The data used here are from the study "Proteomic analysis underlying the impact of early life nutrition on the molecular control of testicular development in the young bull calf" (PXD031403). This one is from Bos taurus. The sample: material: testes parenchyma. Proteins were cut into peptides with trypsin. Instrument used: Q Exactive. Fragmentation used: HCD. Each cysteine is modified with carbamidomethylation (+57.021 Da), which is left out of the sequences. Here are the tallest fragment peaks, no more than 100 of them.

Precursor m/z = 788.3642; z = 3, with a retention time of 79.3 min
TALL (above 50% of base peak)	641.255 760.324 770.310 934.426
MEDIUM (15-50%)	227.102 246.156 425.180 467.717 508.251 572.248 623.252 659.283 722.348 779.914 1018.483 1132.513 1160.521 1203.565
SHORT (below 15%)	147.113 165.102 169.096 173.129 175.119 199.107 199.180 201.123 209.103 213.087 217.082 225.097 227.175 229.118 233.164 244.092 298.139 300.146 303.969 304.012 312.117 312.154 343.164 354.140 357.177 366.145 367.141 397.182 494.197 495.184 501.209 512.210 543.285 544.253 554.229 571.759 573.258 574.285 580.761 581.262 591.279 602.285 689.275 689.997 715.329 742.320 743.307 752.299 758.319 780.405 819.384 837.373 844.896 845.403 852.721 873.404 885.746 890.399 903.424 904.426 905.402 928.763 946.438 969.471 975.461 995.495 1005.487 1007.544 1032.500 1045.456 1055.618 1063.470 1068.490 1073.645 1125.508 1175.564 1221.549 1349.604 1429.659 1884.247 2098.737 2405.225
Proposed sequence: LDNEFDRLEAPEPDVDFDAR, 99%
PTMs: none
Monoisotopic mass: 2362.0713 Da
Precursor error: -0.2 ppm
Bond coverage: 13 of 19
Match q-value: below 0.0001
Assignments: 175.119: y1; 201.123: a2; 229.118: b2; 246.156: y2; 298.139: int EAP; 312.154: int PDV; 343.164: b3; 467.717: y8++; 508.251: y4; 571.759: y10-H2O++; 572.248: y10-NH3++; 580.761: y10++; 581.262: y10++ isotope; 602.285: b10++; 689.275: int PDVDFD; 715.329: b12++; 722.348: y6; 837.373: y7; 890.399: b7; 934.426: y8; 946.438: y16++; 1045.456: y9-H2O; 1063.470: y9; 1125.508: y19++; 1160.521: y10; 1175.564: a10; 1203.565: b10; 1429.659: b12